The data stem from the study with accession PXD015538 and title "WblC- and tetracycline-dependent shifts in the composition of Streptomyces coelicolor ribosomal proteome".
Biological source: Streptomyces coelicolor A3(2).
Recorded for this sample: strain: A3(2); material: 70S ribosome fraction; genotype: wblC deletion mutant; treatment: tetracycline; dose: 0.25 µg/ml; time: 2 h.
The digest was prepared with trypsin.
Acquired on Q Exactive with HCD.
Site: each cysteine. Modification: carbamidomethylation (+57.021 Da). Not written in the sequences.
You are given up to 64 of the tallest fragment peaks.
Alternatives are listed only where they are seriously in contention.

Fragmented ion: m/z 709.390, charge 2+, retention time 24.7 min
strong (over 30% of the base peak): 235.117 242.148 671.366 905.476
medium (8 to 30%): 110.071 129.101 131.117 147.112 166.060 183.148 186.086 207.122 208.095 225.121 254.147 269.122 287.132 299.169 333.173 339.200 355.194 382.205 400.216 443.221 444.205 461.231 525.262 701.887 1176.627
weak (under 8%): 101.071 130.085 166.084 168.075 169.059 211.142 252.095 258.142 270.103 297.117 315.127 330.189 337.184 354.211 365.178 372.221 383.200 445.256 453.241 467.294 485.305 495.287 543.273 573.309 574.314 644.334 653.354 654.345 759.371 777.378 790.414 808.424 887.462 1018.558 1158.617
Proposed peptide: IQGTIPHPIQGEK - very high, 99%
Modifications: none | Chemical formula: C63H104N18O19 | Explained intensity: 80% | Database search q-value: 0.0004 | Protein's organism: Streptomyces coelicolor | Order taken from the database: I1-Q2, G11-E12
Peak annotations: 147.112 [y1], 333.173 [y3], 461.231 [y4], 574.314 [y5], 671.366 [y6], 808.424 [y7], 905.476 [y8], 453.241 [y8^2+], 1018.558 [y9], 1176.627 [y11], 242.148 [b2], 299.169 [b3], 400.216 [b4], 129.101 [y1-H2O], 130.085 [y1-NH3], 258.142 [y2-H2O], 443.221 [y4-H2O], 444.205 [y4-NH3], 653.354 [y6-H2O], 654.345 [y6-NH3], 790.414 [y7-H2O], 887.462 [y8-H2O], 1158.617 [y11-H2O], 644.334 [y12-NH3^2+], 225.121 [b2-NH3], 382.205 [b4-H2O], 495.287 [b5-H2O], 372.221 [a4], 183.148 [internal-IP-CO], 186.086 [internal-QG], 207.122 [internal-PH-CO], 211.142 [internal-IP], 235.117 [internal-PH], 269.122 [internal-QGT-H2O], 287.132 [internal-QGT], 297.117 [internal-QGE-H2O], 315.127 [internal-QGE], 339.200 [internal-PIQ], 525.262 [internal-PIQGE], 573.309 [internal-PHPIQ], 101.071 [Q immonium], 110.071 [H immonium]